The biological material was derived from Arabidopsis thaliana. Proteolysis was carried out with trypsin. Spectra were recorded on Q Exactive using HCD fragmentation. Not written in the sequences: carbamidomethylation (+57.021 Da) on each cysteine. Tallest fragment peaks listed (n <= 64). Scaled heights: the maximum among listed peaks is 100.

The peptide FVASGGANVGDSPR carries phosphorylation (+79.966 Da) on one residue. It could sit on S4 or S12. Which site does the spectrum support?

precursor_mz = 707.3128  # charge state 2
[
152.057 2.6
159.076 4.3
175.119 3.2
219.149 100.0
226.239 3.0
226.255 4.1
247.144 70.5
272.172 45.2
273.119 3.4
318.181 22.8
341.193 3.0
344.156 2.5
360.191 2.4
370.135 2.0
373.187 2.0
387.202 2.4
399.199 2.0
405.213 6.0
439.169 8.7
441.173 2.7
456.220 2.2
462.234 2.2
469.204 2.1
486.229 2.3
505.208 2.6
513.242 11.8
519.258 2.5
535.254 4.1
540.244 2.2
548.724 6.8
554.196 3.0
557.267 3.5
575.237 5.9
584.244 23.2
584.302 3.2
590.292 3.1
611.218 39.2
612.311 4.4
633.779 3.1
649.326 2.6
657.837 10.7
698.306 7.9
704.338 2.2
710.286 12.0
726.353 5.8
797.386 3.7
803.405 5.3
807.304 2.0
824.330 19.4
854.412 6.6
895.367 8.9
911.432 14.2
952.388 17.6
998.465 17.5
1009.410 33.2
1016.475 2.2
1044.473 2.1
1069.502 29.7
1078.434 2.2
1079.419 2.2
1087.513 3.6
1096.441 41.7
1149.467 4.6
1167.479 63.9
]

The modification lies on S12, hence FVASGGANVGDS[Phospho]PR. A modification at S12 accounts for y5 at 611.218, y7 at 824.330 and y10 at 1009.410, whereas one at S4 does not.

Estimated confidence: near certain, 99%
Peak annotations:
ion	m/z
a2	219.149
b2	247.144
y12	1167.479
y2	272.172
y11	1096.441
y5	611.218
y10	1009.410
y12-H3PO4	1069.502
y12^2	584.244
b3	318.181
y7	824.330
y9	952.388
y11-H3PO4	998.465
y10-H3PO4	911.432
y6	710.286
y5-H3PO4	513.242
y8	895.367
y3	439.169
parent-H2O^2	698.306
y11^2	548.724
y9-H3PO4	854.412
b4	405.213
y12-H2O^2	575.237
y7-H3PO4	726.353
b9	803.405
y12-H2O	1149.467
y6-H3PO4	612.311
int(AS)	159.076
y12-H3PO4^2	535.254
y8-H3PO4	797.386
int(ASGG)	273.119
y1	175.119
b7	590.292
y13^2	633.779
y3-H3PO4	341.193
y4	554.196
y10^2	505.208
b6	519.258
b4-H2O	387.202
y11-NH3	1079.419
y11-H2O	1078.434
b8	704.338
y4-H3PO4	456.220
b5	462.234
b12-H3PO4	1044.473
y8-H3PO4^2	399.199
y7-NH3	807.304